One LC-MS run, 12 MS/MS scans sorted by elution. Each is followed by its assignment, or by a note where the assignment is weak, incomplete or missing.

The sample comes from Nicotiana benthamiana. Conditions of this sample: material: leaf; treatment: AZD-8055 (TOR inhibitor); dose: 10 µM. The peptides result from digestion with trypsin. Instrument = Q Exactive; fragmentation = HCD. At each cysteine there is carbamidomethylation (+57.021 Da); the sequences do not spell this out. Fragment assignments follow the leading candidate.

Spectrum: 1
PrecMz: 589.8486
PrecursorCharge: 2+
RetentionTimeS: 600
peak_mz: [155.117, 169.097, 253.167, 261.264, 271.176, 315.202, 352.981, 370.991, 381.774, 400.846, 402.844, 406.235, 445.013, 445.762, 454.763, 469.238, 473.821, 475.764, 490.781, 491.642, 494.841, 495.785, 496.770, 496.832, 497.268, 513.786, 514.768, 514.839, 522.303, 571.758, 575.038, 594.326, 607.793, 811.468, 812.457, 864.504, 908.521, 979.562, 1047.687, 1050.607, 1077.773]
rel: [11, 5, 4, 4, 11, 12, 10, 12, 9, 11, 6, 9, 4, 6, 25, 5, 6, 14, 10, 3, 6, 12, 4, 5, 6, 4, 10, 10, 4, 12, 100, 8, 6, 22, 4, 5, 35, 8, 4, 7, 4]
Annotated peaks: 315.202 = y3 +PAK, 811.468 = y8, 406.235 = y8(2+), 908.521 = y9 +P, 454.763 = y9(2+), 979.562 = y10 +A, 1050.607 = y11 +A, 271.176 = b3 +KAA, 864.504 = b9, 445.762 = y9-H2O(2+), 253.167 = b3-H2O, 594.326 = internal PPPSSK
First choice: KAAPPPSSKPAK (high, 90%)
Bonds covered: 5 of 11

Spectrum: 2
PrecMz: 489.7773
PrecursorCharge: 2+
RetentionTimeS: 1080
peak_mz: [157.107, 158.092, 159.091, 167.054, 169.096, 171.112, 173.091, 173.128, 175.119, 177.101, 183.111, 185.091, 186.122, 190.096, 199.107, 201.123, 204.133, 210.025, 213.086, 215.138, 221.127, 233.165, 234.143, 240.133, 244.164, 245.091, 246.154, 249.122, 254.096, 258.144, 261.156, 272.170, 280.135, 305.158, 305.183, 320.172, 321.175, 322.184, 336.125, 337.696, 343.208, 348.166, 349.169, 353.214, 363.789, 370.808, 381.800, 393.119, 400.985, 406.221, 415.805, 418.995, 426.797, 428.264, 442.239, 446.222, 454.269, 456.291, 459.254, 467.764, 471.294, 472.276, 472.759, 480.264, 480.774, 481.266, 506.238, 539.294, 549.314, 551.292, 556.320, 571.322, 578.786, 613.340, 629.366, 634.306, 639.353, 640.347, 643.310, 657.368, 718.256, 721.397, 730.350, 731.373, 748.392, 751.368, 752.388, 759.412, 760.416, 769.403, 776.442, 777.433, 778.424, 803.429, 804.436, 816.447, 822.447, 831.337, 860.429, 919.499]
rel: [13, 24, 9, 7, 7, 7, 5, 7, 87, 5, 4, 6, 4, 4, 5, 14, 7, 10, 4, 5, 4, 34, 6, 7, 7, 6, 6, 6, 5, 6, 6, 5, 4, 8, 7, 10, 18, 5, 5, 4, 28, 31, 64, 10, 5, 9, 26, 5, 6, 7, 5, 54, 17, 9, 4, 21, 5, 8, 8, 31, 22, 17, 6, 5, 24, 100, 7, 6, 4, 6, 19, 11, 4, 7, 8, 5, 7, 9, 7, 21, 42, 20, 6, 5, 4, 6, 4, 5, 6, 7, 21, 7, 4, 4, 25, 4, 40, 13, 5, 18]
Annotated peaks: 175.119 = y1 +R, 322.184 = y2 +F, 551.292 = y4 +QT, 721.397 = y6 +GL, 822.447 = y7 +T, 428.264 = b4, 556.320 = b5 +Q, 657.368 = b6 +T, 804.436 = b7 +F, 157.107 = y1-H2O, 158.092 = y1-NH3, 305.158 = y2-NH3, 539.294 = b5-NH3, 639.353 = b6-H2O, 640.347 = b6-NH3, 776.442 = a7, 480.774 = parent-H2O(2+), 481.266 = parent-NH3(2+)
First choice: RTGLQTFR (very high, 99%)
Bonds covered: 6 of 7

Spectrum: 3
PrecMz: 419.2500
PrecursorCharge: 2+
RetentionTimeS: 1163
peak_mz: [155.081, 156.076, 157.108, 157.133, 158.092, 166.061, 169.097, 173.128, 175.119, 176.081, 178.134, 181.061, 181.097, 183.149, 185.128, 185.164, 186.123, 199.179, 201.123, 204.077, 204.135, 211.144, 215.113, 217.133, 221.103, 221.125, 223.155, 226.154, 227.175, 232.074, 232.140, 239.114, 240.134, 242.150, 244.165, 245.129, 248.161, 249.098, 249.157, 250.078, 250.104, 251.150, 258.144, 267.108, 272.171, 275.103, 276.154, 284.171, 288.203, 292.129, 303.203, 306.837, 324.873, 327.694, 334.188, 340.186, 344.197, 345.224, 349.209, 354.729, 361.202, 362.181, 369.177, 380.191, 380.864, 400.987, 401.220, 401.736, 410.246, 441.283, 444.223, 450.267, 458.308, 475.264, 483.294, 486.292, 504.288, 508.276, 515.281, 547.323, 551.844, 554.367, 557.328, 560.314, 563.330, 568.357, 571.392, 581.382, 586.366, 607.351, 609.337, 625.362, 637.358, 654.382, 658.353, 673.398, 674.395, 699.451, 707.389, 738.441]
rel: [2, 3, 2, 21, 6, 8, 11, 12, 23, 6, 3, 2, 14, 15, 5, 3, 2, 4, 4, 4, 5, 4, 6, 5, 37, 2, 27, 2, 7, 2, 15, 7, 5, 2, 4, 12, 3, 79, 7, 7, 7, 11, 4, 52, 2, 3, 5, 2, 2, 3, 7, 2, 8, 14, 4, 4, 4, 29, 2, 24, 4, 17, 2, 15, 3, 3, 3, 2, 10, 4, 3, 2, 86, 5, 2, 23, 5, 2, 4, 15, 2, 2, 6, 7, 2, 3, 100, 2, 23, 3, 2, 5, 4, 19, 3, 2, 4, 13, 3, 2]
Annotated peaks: 175.119 = y1 +R, 288.203 = y2 +L, 345.224 = y3 +G, 458.308 = y4 +I, 571.392 = y5 +I, 354.729 = y6(2+) +H, 267.108 = b2 +EH, 380.191 = b3 +I, 157.108 = y1-H2O, 158.092 = y1-NH3, 441.283 = y4-NH3, 554.367 = y5-NH3, 249.098 = b2-H2O, 362.181 = b3-H2O, 475.264 = b4-H2O, 239.114 = a2, 410.246 = parent-H2O(2+), 199.179 = internal II-CO, 223.155 = internal HI-CO, 227.175 = internal II, 251.150 = internal HI
First choice: EHIIGLR (low, 50%); EHILGIR (low, 50%)
I/L variants: identical fragment masses.

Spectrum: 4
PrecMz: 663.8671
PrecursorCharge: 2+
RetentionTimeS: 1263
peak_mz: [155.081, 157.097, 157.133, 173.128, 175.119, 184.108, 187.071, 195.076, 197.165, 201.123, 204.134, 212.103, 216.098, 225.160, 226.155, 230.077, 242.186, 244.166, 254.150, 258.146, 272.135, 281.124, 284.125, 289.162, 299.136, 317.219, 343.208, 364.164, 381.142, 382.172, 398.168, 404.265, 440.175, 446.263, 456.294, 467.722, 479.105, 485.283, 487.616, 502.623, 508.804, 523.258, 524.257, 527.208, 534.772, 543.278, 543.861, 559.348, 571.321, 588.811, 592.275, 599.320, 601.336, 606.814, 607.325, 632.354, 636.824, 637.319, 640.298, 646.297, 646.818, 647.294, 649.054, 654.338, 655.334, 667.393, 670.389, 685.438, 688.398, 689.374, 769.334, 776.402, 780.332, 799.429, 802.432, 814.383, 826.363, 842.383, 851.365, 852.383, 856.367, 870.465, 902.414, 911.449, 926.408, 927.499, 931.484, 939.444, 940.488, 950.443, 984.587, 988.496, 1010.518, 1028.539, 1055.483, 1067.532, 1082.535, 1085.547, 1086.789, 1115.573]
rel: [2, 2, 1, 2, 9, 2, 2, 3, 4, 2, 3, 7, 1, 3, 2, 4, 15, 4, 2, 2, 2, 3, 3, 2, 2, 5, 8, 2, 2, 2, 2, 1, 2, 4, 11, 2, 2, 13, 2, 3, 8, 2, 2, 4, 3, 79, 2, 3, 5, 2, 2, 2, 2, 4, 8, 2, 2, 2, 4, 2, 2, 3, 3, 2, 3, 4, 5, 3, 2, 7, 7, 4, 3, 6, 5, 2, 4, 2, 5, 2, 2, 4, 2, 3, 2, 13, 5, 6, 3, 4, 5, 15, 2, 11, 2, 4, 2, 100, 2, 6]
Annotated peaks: 317.219 = y3 +GLK, 446.263 = y4 +E, 559.348 = y5 +I, 688.398 = y6 +E, 802.432 = y7 +N, 931.484 = y8 +E, 988.496 = y9 +G, 1085.547 = y10 +P, 543.278 = y10(2+), 607.325 = y11(2+) +K, 242.186 = b2 +LK, 1010.518 = b9, 1067.532 = b10 +G, 534.772 = y10-NH3(2+), 225.160 = b2-NH3, 155.081 = internal PG, 187.071 = internal GE, 226.155 = internal KP, 284.125 = internal PGE, 398.168 = internal PGEN, 527.208 = internal PGENE, 640.298 = internal PGENEI
First choice: LKPGENEIEGLK (very high, 99%)
Bonds covered: 10 of 11

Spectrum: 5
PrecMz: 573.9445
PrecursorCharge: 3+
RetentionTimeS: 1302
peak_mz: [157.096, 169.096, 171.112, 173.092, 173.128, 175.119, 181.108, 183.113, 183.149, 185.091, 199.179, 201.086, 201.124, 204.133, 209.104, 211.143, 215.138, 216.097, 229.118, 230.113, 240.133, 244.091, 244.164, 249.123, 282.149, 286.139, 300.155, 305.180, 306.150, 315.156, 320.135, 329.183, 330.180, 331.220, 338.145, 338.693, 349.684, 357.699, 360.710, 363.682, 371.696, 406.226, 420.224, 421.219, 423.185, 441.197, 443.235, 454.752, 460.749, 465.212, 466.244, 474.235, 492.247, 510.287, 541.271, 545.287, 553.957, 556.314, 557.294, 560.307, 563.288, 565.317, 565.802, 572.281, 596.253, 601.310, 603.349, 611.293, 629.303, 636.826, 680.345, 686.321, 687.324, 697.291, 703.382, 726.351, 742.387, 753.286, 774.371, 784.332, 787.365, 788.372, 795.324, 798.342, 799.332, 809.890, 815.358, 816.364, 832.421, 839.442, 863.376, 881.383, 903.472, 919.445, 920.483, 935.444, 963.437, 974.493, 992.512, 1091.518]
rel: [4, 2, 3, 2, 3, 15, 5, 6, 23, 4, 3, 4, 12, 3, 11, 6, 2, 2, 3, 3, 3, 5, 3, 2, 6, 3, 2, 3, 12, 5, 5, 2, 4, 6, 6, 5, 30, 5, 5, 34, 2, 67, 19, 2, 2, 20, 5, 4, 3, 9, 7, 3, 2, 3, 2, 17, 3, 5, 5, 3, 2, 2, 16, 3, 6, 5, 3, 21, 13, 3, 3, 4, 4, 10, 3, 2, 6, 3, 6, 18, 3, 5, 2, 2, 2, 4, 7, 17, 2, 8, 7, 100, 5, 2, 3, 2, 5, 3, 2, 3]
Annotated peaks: 204.133 = y2 +GK, 305.180 = y3 +T, 465.212 = y4 +C, 596.253 = y5 +M, 697.291 = y6 +T, 784.332 = y7 +S, 881.383 = y8 +P, 441.197 = y8(2+), 1091.518 = y10 +PI, 209.104 = b2 +HA, 338.145 = b3 +E, 466.244 = b4 +K, 629.303 = b5 +Y, 315.156 = b5(2+), 726.351 = b6 +P, 363.682 = b6(2+), 839.442 = b7 +I, 420.224 = b7(2+), 787.365 = b14(2+), 863.376 = y8-H2O, 320.135 = b3-H2O, 611.293 = b5-H2O, 306.150 = b5-H2O(2+), 181.108 = a2, 601.310 = a5, 157.096 = internal PS-CO, 173.092 = internal AE-CO, 183.149 = internal PI-CO, 185.091 = internal PS, 201.086 = internal AE, 211.143 = internal PI, 286.139 = internal PST, 329.183 = internal AEK, 492.247 = internal AEKY
First choice: HAEKYPIPSTMCTGK (very high, 99%)
Bonds covered: 13 of 14

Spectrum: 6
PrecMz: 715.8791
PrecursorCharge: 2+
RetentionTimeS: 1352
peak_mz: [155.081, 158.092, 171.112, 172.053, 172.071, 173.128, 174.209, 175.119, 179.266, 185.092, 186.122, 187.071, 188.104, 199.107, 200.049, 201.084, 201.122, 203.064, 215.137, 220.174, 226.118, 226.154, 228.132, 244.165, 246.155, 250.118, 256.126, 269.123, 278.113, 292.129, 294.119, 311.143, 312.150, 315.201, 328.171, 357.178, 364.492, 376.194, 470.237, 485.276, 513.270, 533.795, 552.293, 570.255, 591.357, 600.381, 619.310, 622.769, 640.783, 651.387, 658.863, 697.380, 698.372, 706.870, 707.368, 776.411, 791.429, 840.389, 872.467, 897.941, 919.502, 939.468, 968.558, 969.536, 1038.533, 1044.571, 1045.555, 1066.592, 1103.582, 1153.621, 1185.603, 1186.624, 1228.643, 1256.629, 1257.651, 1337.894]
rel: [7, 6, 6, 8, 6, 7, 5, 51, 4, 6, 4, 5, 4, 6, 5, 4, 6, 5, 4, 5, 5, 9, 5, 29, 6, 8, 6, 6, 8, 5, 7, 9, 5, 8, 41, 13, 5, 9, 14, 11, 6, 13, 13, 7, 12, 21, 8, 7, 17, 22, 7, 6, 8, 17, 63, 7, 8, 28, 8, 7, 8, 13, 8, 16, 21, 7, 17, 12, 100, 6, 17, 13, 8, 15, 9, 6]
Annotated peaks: 175.119 = y1 +R, 246.155 = y2 +A, 591.357 = y5 +VVF, 791.429 = y7 +AE, 919.502 = y9 +GA, 1103.582 = y11 +PS, 552.293 = y11(2+), 658.863 = y13(2+) +GR, 172.071 = b2 +NG, 328.171 = b3 +R, 840.389 = b9, 939.468 = b10 +V, 470.237 = b10(2+), 1038.533 = b11 +V, 1185.603 = b12 +F, 1256.629 = b13 +A, 158.092 = y1-NH3, 376.194 = y3-NH3, 311.143 = b3-NH3, 312.150 = b7-NH3(2+), 1228.643 = a13, 706.870 = parent-H2O(2+), 707.368 = parent-NH3(2+), 185.092 = internal PS
First choice: NGRPSGAAEVVFAR (very high, 99%)
Bonds covered: 10 of 13

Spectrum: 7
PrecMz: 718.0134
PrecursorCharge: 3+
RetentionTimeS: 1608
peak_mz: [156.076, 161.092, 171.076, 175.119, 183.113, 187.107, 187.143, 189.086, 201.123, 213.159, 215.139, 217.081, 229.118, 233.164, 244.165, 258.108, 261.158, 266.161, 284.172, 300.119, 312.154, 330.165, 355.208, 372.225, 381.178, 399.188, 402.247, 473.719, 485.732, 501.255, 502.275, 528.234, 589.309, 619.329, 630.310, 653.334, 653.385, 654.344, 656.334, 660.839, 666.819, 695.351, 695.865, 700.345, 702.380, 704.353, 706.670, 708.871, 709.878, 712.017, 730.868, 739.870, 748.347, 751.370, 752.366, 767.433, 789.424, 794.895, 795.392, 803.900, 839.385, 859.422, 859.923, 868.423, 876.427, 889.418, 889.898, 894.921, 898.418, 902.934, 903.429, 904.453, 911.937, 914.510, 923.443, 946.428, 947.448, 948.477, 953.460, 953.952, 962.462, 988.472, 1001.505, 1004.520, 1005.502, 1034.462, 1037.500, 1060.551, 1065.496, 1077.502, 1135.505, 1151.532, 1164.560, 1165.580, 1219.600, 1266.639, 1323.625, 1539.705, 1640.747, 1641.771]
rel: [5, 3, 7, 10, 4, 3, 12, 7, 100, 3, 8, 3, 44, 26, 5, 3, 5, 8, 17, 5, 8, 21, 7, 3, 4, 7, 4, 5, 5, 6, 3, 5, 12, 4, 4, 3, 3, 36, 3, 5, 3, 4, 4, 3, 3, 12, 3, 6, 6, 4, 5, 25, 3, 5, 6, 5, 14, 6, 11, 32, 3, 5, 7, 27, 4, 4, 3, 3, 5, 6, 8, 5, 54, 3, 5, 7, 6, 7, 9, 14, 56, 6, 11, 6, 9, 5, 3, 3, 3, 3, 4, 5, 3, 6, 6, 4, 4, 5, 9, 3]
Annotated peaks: 284.172 = y2 +HK, 355.208 = y3 +A, 502.275 = y4 +F, 589.309 = y5 +S, 789.424 = y7 +SI, 904.453 = y8 +D, 1001.505 = y9 +P, 501.255 = y9(2+), 1164.560 = y10 +Y, 660.839 = y11(2+) +R, 704.353 = y12(2+) +S, 739.870 = y13(2+) +A, 803.900 = y14(2+) +Q, 868.423 = y15(2+) +E, 911.937 = y16(2+) +S, 962.462 = y17(2+) +T, 229.118 = b2 +DL, 330.165 = b3 +T, 988.472 = b9, 1151.532 = b10 +Y, 266.161 = y2-H2O, 695.351 = y12-H2O(2+), 730.868 = y13-H2O(2+), 794.895 = y14-H2O(2+), 795.392 = y14-NH3(2+), 859.422 = y15-H2O(2+), 902.934 = y16-H2O(2+), 903.429 = y16-NH3(2+), 953.460 = y17-H2O(2+), 953.952 = y17-NH3(2+), 312.154 = b3-H2O, 399.188 = b4-H2O, 528.234 = b5-H2O, 485.732 = b9-H2O(2+), 201.123 = a2, 712.017 = parent-H2O(3+), 161.092 = internal TS-CO, 171.076 = internal TS-H2O, 187.143 = internal LT-CO, 189.086 = internal TS, 215.139 = internal LT, 217.081 = internal SE, 258.108 = internal EQ, 300.119 = internal PDS, 859.923 = y15-H2O(2+) isotope
First choice: DLTSEQASRYPDSISFAHK (very high, 99%)
Bonds covered: 15 of 18

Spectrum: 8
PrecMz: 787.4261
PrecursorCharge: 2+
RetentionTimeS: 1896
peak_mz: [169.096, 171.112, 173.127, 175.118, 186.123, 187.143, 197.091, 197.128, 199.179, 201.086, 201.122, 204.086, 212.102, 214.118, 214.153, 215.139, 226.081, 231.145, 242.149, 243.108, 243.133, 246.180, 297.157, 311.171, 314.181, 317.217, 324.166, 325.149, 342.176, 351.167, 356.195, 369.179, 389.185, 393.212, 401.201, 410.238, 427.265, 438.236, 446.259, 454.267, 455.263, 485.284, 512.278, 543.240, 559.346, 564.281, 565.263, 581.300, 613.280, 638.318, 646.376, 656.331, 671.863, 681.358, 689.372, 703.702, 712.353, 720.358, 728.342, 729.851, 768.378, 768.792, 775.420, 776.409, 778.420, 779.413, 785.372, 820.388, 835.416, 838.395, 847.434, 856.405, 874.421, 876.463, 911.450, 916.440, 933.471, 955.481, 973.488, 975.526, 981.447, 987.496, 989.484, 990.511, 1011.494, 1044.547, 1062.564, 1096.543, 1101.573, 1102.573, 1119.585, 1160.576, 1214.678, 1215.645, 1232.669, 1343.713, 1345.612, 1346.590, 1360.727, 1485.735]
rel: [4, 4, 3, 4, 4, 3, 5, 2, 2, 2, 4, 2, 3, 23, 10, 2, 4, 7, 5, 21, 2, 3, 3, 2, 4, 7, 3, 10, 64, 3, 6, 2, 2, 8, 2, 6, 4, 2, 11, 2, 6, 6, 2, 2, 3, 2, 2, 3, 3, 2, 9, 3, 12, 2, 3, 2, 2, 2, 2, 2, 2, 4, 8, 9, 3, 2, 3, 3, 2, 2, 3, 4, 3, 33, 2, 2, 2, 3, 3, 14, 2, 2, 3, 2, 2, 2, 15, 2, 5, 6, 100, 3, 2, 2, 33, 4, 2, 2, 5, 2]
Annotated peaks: 246.180 = y2 +VK, 317.217 = y3 +A, 446.259 = y4 +E, 559.346 = y5 +I, 646.376 = y6 +S, 775.420 = y7 +E, 876.463 = y8 +T, 975.526 = y9 +V, 1062.564 = y10 +S, 1119.585 = y11 +G, 1232.669 = y12 +I, 1360.727 = y13 +Q, 214.118 = b2 +VN, 342.176 = b3 +Q, 455.263 = b4 +I, 512.278 = b5 +G, 1044.547 = y10-H2O, 1101.573 = y11-H2O, 1215.645 = y12-NH3, 671.863 = y13-H2O(2+), 197.091 = b2-NH3, 324.166 = b3-H2O, 325.149 = b3-NH3, 438.236 = b4-NH3, 581.300 = b6-H2O, 681.358 = b7-NH3, 911.450 = b9-NH3, 186.123 = a2, 314.181 = a3, 427.265 = a4, 778.420 = parent-H2O(2+), 171.112 = internal IG, 173.127 = internal VT-CO, 201.086 = internal EA, 201.122 = internal VT, 214.153 = internal QI-CO, 215.139 = internal IE-CO, 242.149 = internal QI, 243.108 = internal NQ, 243.133 = internal IE, 356.195 = internal NQI, 401.201 = internal SIEA, 1102.573 = y11-H2O isotope
First choice: VNQIGSVTESIEAVK (very high, 99%)
Bonds covered: 12 of 14

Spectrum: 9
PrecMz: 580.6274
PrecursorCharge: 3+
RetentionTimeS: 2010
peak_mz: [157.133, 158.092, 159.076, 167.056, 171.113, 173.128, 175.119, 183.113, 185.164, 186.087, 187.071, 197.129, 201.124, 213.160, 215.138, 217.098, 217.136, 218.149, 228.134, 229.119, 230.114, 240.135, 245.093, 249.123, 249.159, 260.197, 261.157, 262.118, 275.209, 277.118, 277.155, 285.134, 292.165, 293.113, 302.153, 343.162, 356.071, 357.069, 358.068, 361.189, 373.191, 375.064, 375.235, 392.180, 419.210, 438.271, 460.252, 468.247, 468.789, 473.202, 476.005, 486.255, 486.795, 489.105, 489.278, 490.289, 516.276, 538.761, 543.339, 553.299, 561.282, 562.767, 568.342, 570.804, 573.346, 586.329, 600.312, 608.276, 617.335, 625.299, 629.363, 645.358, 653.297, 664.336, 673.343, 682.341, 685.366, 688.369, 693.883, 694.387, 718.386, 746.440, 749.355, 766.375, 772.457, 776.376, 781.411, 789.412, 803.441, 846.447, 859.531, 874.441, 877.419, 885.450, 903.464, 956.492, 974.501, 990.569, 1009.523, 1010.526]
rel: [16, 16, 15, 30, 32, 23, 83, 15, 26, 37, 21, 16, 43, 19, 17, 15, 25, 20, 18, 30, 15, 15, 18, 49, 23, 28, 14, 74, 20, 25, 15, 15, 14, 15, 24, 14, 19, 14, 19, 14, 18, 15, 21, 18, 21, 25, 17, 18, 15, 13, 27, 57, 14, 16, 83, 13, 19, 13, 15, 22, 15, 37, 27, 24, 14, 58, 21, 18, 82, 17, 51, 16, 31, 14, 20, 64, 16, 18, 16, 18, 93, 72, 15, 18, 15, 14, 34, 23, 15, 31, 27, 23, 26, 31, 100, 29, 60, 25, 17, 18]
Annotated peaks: 175.119 = y1 +R, 375.235 = y3 +SI, 489.278 = y4 +N, 617.335 = y5 +Q, 718.386 = y6 +T, 789.412 = y7 +A, 846.447 = y8 +G, 903.464 = y9 +G, 974.501 = y10 +A, 262.118 = b2 +FN, 361.189 = b3 +V, 653.297 = b5 +EY, 766.375 = b6 +I, 158.092 = y1-NH3, 600.312 = y5-NH3, 885.450 = y9-H2O, 956.492 = y10-H2O, 245.093 = b2-NH3, 473.202 = b4-NH3, 749.355 = b6-NH3, 877.419 = b8-NH3, 625.299 = a5, 186.087 = internal AGG, 230.114 = internal GAT, 343.162 = internal NVE, 392.180 = internal VEY
First choice: FNVEYIAGGATQNSIR (very high, 99%)
Bonds covered: 12 of 15
Protein: Adenosine kinase (LOC104230519, A0A1U7X455)

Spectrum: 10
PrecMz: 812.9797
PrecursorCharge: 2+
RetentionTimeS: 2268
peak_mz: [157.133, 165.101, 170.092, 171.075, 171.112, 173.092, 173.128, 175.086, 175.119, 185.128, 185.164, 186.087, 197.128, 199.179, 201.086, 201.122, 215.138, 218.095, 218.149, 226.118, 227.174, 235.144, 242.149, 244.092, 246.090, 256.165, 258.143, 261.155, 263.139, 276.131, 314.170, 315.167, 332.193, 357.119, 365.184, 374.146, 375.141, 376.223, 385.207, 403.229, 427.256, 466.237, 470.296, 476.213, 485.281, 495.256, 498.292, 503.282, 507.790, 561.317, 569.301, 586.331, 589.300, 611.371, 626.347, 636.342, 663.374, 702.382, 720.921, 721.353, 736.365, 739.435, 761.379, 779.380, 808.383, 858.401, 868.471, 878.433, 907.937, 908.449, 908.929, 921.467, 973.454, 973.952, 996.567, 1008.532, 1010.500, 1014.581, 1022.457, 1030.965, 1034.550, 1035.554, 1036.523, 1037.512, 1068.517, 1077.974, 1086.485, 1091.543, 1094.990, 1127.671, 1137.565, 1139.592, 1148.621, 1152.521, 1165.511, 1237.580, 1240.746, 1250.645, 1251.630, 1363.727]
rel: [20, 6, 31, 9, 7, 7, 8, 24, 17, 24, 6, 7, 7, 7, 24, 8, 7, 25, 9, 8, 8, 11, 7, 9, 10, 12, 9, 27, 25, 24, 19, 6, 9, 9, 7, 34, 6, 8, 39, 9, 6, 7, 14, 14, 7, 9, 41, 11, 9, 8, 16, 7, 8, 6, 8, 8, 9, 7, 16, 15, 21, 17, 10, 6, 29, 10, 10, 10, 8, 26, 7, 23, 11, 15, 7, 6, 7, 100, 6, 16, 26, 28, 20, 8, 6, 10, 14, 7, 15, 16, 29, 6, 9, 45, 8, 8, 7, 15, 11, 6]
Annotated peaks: 561.317 = y5, 1014.581 = y9, 507.790 = y9(2+), 1127.671 = y10 +I, 1240.746 = y11 +L, 720.921 = y13(2+) +AE, 185.128 = b2 +AI, 256.165 = b3 +A, 385.207 = b4 +E, 498.292 = b5 +L, 611.371 = b6 +I, 258.143 = y2-H2O, 996.567 = y9-H2O, 157.133 = a2, 470.296 = a5, 314.170 = internal IAE, 427.256 = internal IAEL, 626.347 = internal PKEVAT
First choice: AIAELIPKEVATIEK (high, 90%)
Bonds covered: 6 of 14

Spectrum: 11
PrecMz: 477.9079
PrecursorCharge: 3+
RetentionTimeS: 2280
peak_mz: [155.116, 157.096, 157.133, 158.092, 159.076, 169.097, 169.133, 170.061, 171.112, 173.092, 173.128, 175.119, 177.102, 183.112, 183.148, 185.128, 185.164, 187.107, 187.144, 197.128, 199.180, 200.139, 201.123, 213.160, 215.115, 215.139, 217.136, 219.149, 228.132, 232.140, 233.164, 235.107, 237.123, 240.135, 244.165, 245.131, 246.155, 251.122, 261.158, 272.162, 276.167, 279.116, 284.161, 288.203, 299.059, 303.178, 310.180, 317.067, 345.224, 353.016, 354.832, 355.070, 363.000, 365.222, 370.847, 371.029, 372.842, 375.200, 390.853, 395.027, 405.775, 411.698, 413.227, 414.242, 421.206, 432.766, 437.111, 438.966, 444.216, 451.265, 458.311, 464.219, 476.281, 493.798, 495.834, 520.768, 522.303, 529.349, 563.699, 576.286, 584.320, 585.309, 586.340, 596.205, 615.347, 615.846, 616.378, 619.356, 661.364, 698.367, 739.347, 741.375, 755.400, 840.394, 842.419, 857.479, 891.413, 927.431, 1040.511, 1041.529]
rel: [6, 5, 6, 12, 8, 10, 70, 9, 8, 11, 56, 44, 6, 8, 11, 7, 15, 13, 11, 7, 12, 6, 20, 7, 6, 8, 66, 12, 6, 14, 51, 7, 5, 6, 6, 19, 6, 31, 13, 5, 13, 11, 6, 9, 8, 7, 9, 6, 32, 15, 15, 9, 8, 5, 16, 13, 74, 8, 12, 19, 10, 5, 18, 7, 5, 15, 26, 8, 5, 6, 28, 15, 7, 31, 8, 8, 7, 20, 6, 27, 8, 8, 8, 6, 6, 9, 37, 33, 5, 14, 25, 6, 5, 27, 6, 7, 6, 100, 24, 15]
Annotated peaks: 175.119 = y1 +R, 276.167 = y2 +T, 413.227 = y3 +H, 576.286 = y4 +Y, 739.347 = y5 +Y, 840.394 = y6 +T, 927.431 = y7 +S, 464.219 = y7(2+), 1040.511 = y8 +L, 520.768 = y8(2+), 245.131 = b2 +IM, 158.092 = y1-NH3, 411.698 = y6-H2O(2+), 217.136 = a2
First choice: IMFLSTYYHTR (very high, 99%)
Bonds covered: 9 of 10

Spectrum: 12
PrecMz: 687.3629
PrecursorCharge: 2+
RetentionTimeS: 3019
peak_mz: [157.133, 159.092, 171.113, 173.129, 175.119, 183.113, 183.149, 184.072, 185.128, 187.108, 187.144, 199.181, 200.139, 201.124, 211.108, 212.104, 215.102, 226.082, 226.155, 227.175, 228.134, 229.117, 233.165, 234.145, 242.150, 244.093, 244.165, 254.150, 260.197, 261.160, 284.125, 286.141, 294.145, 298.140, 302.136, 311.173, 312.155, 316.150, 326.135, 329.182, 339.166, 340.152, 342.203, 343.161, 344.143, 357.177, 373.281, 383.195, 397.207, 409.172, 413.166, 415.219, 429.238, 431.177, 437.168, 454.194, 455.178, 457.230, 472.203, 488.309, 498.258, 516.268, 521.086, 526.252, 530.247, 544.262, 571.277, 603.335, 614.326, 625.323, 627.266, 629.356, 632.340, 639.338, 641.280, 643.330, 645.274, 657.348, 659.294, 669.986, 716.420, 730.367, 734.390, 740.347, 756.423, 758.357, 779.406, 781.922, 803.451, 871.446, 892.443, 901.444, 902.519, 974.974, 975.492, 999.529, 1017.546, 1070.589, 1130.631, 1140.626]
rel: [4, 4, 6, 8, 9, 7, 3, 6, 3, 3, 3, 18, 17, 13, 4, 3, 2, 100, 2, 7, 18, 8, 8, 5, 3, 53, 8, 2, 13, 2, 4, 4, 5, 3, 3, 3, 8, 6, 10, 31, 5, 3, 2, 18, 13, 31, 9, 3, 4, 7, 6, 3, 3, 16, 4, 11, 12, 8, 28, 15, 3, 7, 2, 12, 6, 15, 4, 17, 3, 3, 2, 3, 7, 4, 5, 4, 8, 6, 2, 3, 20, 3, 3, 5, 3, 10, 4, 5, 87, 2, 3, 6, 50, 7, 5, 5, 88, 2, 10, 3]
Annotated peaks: 260.197 = y2 +IK, 373.281 = y3 +L, 488.309 = y4 +D, 603.335 = y5 +D, 716.420 = y6 +L, 803.451 = y7 +S, 902.519 = y8 +V, 1017.546 = y9 +D, 1130.631 = y10 +L, 244.093 = b2 +[+42.0106]-SN, 357.177 = b3 +L, 472.203 = b4 +D, 571.277 = b5 +V, 999.529 = y9-H2O, 614.326 = y11-NH3(2+), 226.082 = b2-H2O, 339.166 = b3-H2O, 340.152 = b3-NH3, 454.194 = b4-H2O, 455.178 = b4-NH3, 641.280 = b6-NH3, 329.182 = a3, 173.129 = internal SL-CO, 183.113 = internal SL-H2O, 187.108 = internal VS, 199.181 = internal LI-CO, 200.139 = internal NL-CO, 201.124 = internal SL, 215.102 = internal DV, 227.175 = internal LI, 228.134 = internal NL, 229.117 = internal LD, 284.125 = internal DVS-H2O, 298.140 = internal SLD-H2O, 302.136 = internal DVS, 316.150 = internal SLD, 342.203 = internal DLI, 343.161 = internal NLD, 344.143 = internal LDD, 415.219 = internal LDVS, 431.177 = internal SLDD, 457.230 = internal LDDL
First choice: [+42.0106]-SNLDVSLDDLIK (very high, 99%)
Bonds covered: 9 of 11